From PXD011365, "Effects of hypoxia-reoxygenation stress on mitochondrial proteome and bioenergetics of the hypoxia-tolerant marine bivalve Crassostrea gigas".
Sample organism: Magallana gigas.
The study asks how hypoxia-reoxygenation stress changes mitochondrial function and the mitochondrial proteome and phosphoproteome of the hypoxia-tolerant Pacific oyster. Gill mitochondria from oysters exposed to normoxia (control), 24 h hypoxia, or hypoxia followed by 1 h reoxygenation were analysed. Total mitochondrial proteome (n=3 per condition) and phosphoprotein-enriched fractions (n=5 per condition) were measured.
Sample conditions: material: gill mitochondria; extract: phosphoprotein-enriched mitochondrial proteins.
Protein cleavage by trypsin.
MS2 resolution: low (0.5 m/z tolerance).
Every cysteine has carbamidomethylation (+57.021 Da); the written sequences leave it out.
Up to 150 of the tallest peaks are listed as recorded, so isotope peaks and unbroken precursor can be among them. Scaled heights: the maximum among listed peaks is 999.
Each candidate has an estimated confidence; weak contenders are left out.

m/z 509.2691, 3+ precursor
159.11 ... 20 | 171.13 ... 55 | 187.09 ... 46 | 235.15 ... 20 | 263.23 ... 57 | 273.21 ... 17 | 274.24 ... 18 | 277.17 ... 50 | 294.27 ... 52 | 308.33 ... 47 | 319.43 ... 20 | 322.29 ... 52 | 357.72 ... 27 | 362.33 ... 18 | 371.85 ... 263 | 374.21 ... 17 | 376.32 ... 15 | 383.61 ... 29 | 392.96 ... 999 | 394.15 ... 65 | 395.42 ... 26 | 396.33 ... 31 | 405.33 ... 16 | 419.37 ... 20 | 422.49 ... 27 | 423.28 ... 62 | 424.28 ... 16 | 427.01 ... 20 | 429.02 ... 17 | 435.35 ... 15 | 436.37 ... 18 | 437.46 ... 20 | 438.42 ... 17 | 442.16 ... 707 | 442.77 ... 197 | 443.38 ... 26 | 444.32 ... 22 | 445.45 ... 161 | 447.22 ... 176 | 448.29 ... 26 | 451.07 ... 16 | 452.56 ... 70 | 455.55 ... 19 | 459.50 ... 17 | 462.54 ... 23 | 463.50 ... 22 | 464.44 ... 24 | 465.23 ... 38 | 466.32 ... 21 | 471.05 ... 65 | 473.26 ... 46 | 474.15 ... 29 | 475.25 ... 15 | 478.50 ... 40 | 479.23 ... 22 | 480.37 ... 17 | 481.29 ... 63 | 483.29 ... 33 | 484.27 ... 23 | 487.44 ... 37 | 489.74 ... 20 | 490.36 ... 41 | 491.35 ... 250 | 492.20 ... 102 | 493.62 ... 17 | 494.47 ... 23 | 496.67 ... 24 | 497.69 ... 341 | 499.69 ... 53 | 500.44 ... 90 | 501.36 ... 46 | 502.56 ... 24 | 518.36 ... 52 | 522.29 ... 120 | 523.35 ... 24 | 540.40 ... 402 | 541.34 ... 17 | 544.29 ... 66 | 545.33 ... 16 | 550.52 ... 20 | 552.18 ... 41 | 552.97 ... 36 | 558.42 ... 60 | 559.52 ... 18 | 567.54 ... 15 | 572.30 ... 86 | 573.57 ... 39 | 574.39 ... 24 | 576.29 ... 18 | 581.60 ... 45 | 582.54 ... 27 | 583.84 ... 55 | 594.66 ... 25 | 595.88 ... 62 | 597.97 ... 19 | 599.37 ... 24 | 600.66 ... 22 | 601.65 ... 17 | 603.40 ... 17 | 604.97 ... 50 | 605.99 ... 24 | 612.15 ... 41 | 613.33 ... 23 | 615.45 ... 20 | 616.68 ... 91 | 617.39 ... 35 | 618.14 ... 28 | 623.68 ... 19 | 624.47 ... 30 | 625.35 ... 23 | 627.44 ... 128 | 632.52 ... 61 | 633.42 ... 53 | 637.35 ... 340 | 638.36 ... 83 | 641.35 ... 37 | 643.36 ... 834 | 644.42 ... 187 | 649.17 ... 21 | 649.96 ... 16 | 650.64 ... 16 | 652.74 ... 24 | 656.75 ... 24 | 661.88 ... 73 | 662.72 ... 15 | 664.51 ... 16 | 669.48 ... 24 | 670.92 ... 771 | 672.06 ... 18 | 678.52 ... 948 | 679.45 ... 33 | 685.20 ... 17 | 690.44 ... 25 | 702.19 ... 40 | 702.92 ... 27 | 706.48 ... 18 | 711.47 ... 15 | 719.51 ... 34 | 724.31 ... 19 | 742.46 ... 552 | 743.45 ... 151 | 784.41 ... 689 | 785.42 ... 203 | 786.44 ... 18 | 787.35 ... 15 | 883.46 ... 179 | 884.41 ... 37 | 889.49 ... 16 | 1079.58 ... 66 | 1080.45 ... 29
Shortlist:
1) GLFEPVVFDVEFK (confidence 0.99)
Bonds covered: 9 of 12
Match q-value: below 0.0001
Stretches of unproven order: G1-L2, F3-E4, F12-K13
Matched peaks: 294.27 [y2] | 423.28 [y3] | 522.29 [y4] | 637.35 [y5] | 784.41 [y6] | 392.96 [y6++] | 883.46 [y7] | 442.16 [y7++] | 1079.58 [y9] | 540.40 [y9++] | 678.52 [y11++] | 171.13 [b2] | 447.22 [b4] | 544.29 [b5] | 643.36 [b6] | 742.46 [b7] | 371.85 [b7++] | 445.45 [b8++] | 616.68 [b11++] | 424.28 [y3 M+1] | 448.29 [b4 M+1] | 523.35 [y4 M+1] | 545.33 [b5 M+1] | 638.36 [y5 M+1] | 644.42 [b6 M+1] | 743.45 [b7 M+1] | 785.42 [y6 M+1] | 884.41 [y7 M+1] | 1080.45 [y9 M+1]